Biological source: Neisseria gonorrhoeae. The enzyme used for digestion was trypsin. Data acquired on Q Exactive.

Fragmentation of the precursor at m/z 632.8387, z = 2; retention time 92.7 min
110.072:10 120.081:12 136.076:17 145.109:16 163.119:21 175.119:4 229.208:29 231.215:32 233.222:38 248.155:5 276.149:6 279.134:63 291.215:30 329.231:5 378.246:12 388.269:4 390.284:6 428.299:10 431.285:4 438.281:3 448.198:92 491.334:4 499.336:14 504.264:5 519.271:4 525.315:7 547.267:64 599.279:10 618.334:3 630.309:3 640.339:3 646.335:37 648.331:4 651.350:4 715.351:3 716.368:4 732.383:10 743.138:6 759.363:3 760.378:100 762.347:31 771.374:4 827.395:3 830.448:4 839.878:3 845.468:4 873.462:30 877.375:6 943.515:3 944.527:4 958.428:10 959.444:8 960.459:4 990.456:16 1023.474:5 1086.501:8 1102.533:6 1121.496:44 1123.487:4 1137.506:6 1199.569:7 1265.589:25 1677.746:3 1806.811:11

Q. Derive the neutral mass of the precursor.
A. 1263.663 Da. Working: subtract the proton mass 1.00728 from the m/z, then multiply by 2.

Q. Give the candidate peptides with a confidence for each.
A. [+144.1021]-MGDVVNILPY
Conf.: very high

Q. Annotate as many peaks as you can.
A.
| m/z | ion |
|---|---|
| 760.378 | b6 |
| 448.198 | b3 |
| 547.267 | b4 |
| 279.134 | y2 |
| 646.335 | b5 |
| 873.462 | b7 |
| 136.076 | imm(Y) |
| 145.109 | tag ion |
| 732.383 | a6 |
| 276.149 | b1 |
| 248.155 | a1 |
| 519.271 | a4 |
| 845.468 | a7 |

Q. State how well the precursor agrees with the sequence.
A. The error is -2.1 ppm relative to the theoretical m/z of 632.8400.

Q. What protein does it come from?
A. Aconitate hydratase B (acnB, A0A1D3FFS9), residues 303 to 312 (not unique: other genes encoding it, 1).

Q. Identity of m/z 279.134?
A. m/z 279.134 is y2: the last 2 residues (PY), charge 1+.